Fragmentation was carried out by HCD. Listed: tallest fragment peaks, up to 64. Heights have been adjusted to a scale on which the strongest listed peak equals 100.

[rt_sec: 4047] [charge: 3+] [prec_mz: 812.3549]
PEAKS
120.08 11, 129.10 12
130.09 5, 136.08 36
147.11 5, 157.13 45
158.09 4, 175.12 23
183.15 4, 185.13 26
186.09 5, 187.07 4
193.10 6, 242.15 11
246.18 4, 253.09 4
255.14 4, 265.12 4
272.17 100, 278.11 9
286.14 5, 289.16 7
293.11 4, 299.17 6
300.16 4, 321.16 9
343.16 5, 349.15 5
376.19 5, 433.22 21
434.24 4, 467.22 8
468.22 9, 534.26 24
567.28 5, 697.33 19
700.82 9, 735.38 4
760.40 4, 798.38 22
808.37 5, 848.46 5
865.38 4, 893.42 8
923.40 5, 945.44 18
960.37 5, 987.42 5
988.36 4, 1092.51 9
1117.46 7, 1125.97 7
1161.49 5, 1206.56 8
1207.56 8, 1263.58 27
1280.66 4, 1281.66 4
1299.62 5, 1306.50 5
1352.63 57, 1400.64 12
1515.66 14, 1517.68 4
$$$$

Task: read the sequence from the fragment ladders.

At charge 3+, a precursor m/z of 812.3549 gives a neutral mass of 2434.043 Da.

y ladder (C-terminus first), start = water + proton (19.018):
y1 175.12: +156.10 = R
y 289.16: +114.04 = tentatively N, or G + G
y 376.19: +87.03 = S
y 433.22: +57.03 = G
y 534.26: +101.04 = T
y 697.33: +163.07 = Y
y 798.38: +101.05 = T
y 945.44: +147.06 = F
y 1092.51: +147.07 = F
y 1206.56: +114.05 = N
y 1263.58: +57.02 = G
y 1400.64: +137.06 = H
y 1515.66: +115.02 = D
Subtracting the last y ion from MH+: 919.39 = an unassigned stretch

The b series goes from the N-terminus, and its starting value is a proton (1.007):
b2 185.13: +184.12 = a mass that would fit A + L/I
b3 242.15: +57.02 = G
b4 299.17: +57.02 = G

Across the two ladders, b 299.17 to the complement of y 1515.66: 621.23 = an unassigned stretch

Reading, N- to C-terminus: [184.12]GG[621.23]DHGNFFTYTGS[114.04]R (unresolved stretches are given as masses).

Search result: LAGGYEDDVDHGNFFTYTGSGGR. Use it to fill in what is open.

184.12: LA, 184.121 by calculation
621.23: YEDDV, 621.228 by calculation
114.04: GG, 114.043 by calculation
Peptide mass: 2434.046 Da (calculated).

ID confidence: 99%
Ions assigned: 120.08 -> imm F, 136.08 -> imm Y, 157.13 -> a2, 158.09 -> y1-NH3, 175.12 -> y1, 185.13 -> b2, 186.09 -> internal AGG, 242.15 -> b3, 253.09 -> internal DH, 265.12 -> internal TY, 278.11 -> internal GGY, 289.16 -> y3, 293.11 -> internal YE, 299.17 -> b4, 349.15 -> internal AGGY, 376.19 -> y4, 433.22 -> y5, 534.26 -> y6, 697.33 -> y7, 700.82 -> y13^2, 798.38 -> y8, 865.38 -> y16^2, 945.44 -> y9, 987.42 -> y18^2, 1092.51 -> y10, 1117.46 -> y21-NH3^2, 1125.97 -> y21^2, 1161.49 -> y22^2, 1206.56 -> y11, 1207.56 -> y11 M+1, 1263.58 -> y12, 1400.64 -> y13, 1515.66 -> y14